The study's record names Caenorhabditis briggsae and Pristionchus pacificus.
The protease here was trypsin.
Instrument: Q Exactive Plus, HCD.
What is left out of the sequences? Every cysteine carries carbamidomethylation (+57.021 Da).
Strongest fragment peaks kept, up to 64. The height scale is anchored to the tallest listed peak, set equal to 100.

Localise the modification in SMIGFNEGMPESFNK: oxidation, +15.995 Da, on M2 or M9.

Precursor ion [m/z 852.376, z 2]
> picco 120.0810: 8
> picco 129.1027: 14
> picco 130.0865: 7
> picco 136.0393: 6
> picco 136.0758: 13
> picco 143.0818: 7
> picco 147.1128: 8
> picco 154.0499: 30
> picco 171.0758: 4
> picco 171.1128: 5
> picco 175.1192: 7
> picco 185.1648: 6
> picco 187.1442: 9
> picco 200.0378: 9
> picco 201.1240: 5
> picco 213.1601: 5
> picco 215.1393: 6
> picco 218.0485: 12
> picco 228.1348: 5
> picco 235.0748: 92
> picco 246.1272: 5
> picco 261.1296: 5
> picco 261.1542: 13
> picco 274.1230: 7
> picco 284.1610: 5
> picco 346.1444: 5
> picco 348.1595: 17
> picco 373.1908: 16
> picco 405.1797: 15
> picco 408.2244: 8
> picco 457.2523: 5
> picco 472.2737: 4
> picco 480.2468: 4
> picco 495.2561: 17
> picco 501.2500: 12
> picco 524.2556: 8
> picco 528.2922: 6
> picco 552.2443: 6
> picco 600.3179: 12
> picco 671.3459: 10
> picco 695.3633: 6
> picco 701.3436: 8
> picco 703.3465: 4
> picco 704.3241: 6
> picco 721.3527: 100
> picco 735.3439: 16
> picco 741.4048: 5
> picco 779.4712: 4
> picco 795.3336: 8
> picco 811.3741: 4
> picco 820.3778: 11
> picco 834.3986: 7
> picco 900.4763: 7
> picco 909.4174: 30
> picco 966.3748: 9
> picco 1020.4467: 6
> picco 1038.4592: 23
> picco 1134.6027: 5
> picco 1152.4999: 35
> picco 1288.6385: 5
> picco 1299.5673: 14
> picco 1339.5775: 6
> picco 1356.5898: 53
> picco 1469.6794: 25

Localization to M2 is in line with b2 at 235.0748, y10 at 1152.4999 and y12 at 1356.5898; localization to M9 is not. Site = M2; peptide = SM[Oxidation]IGFNEGMPESFNK.

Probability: 99%
Annotation: 721.3527 = y6, 235.0748 = b2, 1356.5898 = y12, 1152.4999 = y10, 909.4174 = y8, 1469.6794 = y13, 1038.4592 = y9, 495.2561 = y4, 348.1595 = b3, 735.3439 = y13^2, 405.1797 = b4, 129.1027 = y1-H2O, 1299.5673 = y11, 261.1542 = y2, 820.3778 = prec-CH4SO^2, 966.3748 = b9-NH3, 524.2556 = a5, 120.0810 = imm F, 147.1128 = y1, 795.3336 = b7, 408.2244 = y3, 130.0865 = y1-NH3, 552.2443 = b5, 704.3241 = y6-NH3, 1020.4467 = y9-H2O, 284.1610 = b3-CH4SO, 171.1128 = IG internal, 171.0758 = b2-CH4SO, 703.3465 = y6-H2O